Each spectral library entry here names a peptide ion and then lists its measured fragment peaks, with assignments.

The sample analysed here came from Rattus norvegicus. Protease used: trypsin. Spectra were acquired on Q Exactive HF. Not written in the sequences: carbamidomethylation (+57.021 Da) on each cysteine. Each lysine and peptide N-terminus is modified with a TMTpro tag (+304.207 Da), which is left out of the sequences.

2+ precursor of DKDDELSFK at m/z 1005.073
138.055 ... 13 / 168.065 ... 4 / 186.076 ... 2 / 204.087 ... 6 / 230.170 ... 7 / 232.177 ... 2 /
233.180 ... 3 / 305.214 ... 4 (intact tag) / 323.225 ... 2 / 366.139 ... 1 / 388.289 ... 2 / 420.241 ... 3 (b1) /
451.320 ... 7 (y1) / 548.372 ... 3 / 589.363 ... 2 / 598.388 ... 4 (y2) / 685.420 ... 6 (y3) / 688.432 ... 2 /
759.468 ... 2 / 798.504 ... 3 (y4) / 807.489 ... 1 / 852.543 ... 1 (b2) / 852.968 ... 2 / 890.491 ... 1 /
925.472 ... 2 / 927.547 ... 5 (y5) / 967.570 ... 7 (b3) / 1042.574 ... 5 (y6) / 1055.515 ... 1 / 1082.598 ... 11 (b4) /
1157.602 ... 2 (y7) / 1163.583 ... 1 / 1168.604 ... 2 / 1211.640 ... 6 (b5) / 1296.729 ... 1 (a6) / 1324.724 ... 7 (b6) /
1393.747 ... 2 (b7-18) / 1402.699 ... 2 / 1411.756 ... 3 (b7) / 1428.768 ... 2 / 1433.781 ... 4 / 1511.837 ... 1 /
1528.864 ... 2 / 1530.828 ... 1 (a8) / 1540.816 ... 2 (b8-18) / 1544.792 ... 1 / 1549.808 ... 2 / 1558.823 ... 3 (b8) /
1575.832 ... 2 / 1589.902 ... 8 (y8) / 1622.847 ... 3 / 1698.897 ... 1 / 1704.932 ... 3 / 1731.943 ... 6 /
1776.965 ... 3 / 1779.974 ... 4 / 1830.982 ... 3 / 1833.994 ... 6 / 1847.999 ... 23 / 1852.012 ... 48 /
1879.003 ... 2 / 1990.122 ... 5 / 2008.134 ... 100
Estimated confidence: 0.99

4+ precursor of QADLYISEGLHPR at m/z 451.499
110.060 ... 2 / 110.071 ... 42 (imm(H)) / 136.076 ... 72 (imm(Y)) / 154.097 ... 10 / 155.081 ... 25 / 172.108 ... 7 /
175.119 ... 19 (y1) / 182.092 ... 6 / 183.076 ... 9 / 183.113 ... 4 / 200.103 ... 3 / 201.123 ... 22 /
205.119 ... 14 (y3^2) / 229.118 ... 5 / 230.170 ... 4 / 249.160 ... 22 / 255.145 ... 9 (y2-17) / 272.172 ... 51 (y2) /
277.155 ... 3 / 297.119 ... 17 / 298.103 ... 7 / 305.214 ... 3 (intact tag) / 323.225 ... 43 / 364.251 ... 10 /
382.208 ... 6 / 383.192 ... 4 / 392.204 ... 2 (y3-17) / 409.230 ... 24 (y3) / 410.203 ... 19 / 411.187 ... 5 /
420.241 ... 5 / 505.330 ... 3 / 521.288 ... 4 / 522.315 ... 9 (y4) / 545.271 ... 7 / 573.266 ... 15 /
578.310 ... 8 / 579.336 ... 30 (y5) / 663.400 ... 4 / 691.395 ... 11 / 708.378 ... 13 (y6) / 755.370 ... 5 /
777.400 ... 9 (y7-18) / 804.477 ... 4 / 828.453 ... 3 / 854.457 ... 4 / 890.483 ... 11 (y8-18) / 939.481 ... 11 /
942.492 ... 4 / 943.495 ... 5 / 944.497 ... 13 / 967.542 ... 4 / 1053.550 ... 5 (y9-18) / 1057.582 ... 10 /
1080.603 ... 6 / 1082.594 ... 4 / 1099.617 ... 100 / 1206.631 ... 3 (b8-18) / 1212.700 ... 46 / 1220.646 ... 10 /
1263.653 ... 12 (b9-18) / 1348.743 ... 3 / 1375.764 ... 29 / 1784.961 ... 3
Estimated confidence: 0.99